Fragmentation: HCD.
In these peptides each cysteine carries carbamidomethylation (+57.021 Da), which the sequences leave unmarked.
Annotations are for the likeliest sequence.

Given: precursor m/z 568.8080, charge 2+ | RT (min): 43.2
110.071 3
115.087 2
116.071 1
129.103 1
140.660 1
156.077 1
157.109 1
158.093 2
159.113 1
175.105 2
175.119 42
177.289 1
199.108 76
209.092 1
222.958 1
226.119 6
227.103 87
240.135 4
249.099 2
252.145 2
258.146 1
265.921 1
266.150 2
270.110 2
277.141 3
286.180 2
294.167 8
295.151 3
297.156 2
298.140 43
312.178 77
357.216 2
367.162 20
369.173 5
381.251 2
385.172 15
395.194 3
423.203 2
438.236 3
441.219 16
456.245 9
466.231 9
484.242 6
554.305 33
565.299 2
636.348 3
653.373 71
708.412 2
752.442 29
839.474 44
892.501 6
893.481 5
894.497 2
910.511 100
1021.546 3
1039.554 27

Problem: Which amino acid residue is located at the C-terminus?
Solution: Arginine, symbol R.

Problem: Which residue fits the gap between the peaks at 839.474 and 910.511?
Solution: The gap is 71.037, which matches alanine (A), residue mass 71.037.

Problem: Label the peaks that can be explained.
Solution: {"175.12": "y1 +R", "312.18": "y2 +H", "441.22": "y3 +E", "554.31": "y4 +L", "653.37": "y5 +V", "752.44": "y6 +V", "839.47": "y7 +S", "910.51": "y8 +A", "1039.55": "y9 +Q(deam)", "227.10": "b2 +PQ(deam)", "298.14": "b3 +A", "385.17": "b4 +S", "484.24": "b5 +V", "157.11": "y1-H2O", "158.09": "y1-NH3", "294.17": "y2-H2O", "295.15": "y2-NH3", "636.35": "y5-NH3", "892.50": "y8-H2O", "893.48": "y8-NH3", "1021.55": "y9-H2O", "209.09": "b2-H2O", "367.16": "b4-H2O", "466.23": "b5-H2O", "565.30": "b6-H2O", "199.11": "a2", "456.25": "a5", "240.14": "internal ASV-H2O", "258.15": "internal ASV", "357.22": "internal ASVV", "110.07": "imm(H)"}

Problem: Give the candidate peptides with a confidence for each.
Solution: PQ(deam)ASVVLEHR
Confidence in the match: 0.99